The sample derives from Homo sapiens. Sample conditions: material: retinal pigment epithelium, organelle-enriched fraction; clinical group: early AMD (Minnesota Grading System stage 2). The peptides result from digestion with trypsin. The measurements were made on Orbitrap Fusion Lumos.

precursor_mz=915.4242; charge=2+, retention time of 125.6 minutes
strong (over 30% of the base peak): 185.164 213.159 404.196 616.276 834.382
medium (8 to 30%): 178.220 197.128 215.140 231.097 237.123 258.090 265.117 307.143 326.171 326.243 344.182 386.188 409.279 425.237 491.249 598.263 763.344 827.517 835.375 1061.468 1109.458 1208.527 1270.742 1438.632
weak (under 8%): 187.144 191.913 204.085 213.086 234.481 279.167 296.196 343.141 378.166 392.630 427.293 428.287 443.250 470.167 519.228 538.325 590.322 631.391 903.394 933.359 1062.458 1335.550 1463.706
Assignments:
a(2)	185.164
int. PD	213.086
b(2)	213.159
int. PC[Carbamidomethyl]	258.090
y(2)	307.143
y(3)-H2O	386.188
y(3)	404.196
int. PDPC[Carbamidomethyl]	470.167
y(4)	519.228
y(5)-H2O	598.263
y(5)	616.276
Candidate: IVVSEFGTM[Oxidation]AYPDPC[Carbamidomethyl]K
Conf.: 0.90
Modifications: oxidation on M9 and carbamidomethylation on C15; Monoisotopic mass: 1828.8376 Da; Mass error: -2.0 ppm; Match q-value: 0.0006; Protein match: Beta,beta-carotene 15,15'-dioxygenase (BCO1, Q9HAY6); Organism: Homo sapiens; Measured neutral mass: 1828.834 Da